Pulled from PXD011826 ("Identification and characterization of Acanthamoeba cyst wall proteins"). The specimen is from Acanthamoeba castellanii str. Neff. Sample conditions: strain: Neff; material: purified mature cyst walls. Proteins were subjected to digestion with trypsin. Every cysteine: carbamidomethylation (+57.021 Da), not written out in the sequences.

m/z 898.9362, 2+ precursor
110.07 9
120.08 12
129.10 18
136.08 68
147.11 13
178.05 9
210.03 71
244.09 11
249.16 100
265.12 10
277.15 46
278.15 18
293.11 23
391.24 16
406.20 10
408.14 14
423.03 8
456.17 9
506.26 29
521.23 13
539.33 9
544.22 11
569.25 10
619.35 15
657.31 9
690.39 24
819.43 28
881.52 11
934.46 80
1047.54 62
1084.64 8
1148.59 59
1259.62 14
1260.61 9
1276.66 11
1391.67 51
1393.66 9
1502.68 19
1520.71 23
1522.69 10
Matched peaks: no ion series assigned
Assignment: no confident match